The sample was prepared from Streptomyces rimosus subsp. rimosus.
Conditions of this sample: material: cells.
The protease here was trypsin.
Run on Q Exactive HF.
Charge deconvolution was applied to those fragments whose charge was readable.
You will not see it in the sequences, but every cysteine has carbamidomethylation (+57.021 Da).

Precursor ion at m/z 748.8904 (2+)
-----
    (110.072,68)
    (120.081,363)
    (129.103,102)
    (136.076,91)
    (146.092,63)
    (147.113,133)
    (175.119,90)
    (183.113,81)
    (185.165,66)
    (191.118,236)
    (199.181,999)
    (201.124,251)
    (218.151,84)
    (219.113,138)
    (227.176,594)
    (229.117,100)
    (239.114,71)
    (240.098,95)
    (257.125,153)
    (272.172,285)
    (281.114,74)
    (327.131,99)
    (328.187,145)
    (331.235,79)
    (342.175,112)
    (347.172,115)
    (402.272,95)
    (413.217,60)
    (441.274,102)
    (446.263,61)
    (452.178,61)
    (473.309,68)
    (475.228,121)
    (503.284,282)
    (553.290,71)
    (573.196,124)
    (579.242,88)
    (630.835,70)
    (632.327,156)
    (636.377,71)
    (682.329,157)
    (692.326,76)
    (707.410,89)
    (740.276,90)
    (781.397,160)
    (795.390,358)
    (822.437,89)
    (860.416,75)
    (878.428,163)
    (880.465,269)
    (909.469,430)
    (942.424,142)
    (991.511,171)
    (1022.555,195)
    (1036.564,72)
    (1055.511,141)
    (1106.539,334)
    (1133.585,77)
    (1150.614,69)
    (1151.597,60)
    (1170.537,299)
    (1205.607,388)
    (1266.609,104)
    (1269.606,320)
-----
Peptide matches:
1. AFQQISDAYAALAK (prob. 99%)
Chemical formula: C68H105N17O21 | Theoretical neutral mass: 1495.7671 Da | Precursor mass error: -0.6 ppm | Matched intensity: 28% | Bonds covered: 12 of 13 | Protein match: Small secreted protein (SRIMR7_17670, A0ABY3Z363) | Residues: 81-94 | Protein's organism: Streptomyces rimosus | Observed mass: 1495.766 Da
Fragment ions: Imm-F (120.081); y(1)-H2O (129.103); Imm-Y (136.076); y(1) (147.113); a(2) (191.118); y(2)-NH3 (201.124); y(2) (218.151); b(2) (219.113); y(3) (331.235); b(3) (347.172); y(4) (402.272); y(5) (473.309); b(4) (475.228); y(12)-H2O 2+ (630.835); y(6) (636.377); y(7) (707.410); y(8) (822.437); y(9) (909.469); y(10) (1022.555); y(11)-NH3 (1133.585); y(11) (1150.614)